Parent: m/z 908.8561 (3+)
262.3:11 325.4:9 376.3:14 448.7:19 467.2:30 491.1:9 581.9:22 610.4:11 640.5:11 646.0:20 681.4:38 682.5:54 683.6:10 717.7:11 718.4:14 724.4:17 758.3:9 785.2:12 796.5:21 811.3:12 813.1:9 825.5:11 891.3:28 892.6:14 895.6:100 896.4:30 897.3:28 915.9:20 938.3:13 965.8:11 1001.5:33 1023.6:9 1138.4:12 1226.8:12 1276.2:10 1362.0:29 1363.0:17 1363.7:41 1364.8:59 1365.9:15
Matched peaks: 262.3 -> y2 +SR | 724.4 -> y6 | 825.5 -> y7 +T | 938.3 -> y8 +L | 1138.4 -> y10 +EA | 1363.7 -> y13 +PGA | 682.5 -> y13(2+) | 718.4 -> y14(2+) +A | 915.9 -> y19(2+) | 796.5 -> b6 | 895.6 -> b7 +V | 581.9 -> b10(2+) +PGL | 610.4 -> b11(2+) +G | 646.0 -> b12(2+) +A | 1362.0 -> b13 +A | 681.4 -> b13(2+) | 758.3 -> b15(2+) +PG | 1001.5 -> b20(2+) | 1276.2 -> b25(2+) | 785.2 -> b16-H2O(2+) | 896.4 -> b7 isotope | 1363.0 -> b13 isotope
Plausible peptides:
1. [TMT6plex]-VALLGLVPGLGAAPGAEALTYADLSR (probable, 90%)
Explained intensity: 64% | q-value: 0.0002 | Protein match: histidine kinase (PAPYR_5602, A0ABQ8UMS0) | Residues whose order the peaks leave open: V1-L6, P8-L10, P14-G15, E17-A18, Y21-L24

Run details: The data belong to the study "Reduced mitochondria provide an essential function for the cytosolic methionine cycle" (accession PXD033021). The sample originates from Paratrimastix pyriformis. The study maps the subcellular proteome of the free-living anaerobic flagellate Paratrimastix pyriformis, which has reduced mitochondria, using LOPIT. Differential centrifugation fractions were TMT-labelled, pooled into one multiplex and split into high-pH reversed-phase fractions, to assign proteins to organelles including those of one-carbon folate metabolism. Experimental condition: material: cells; tmt channels: differential centrifugation subcellular fractions (LOPIT). Enzyme: trypsin. MS instrument: Orbitrap Fusion | fragmentation: CID. Fragment m/z values are accurate only to about 0.5.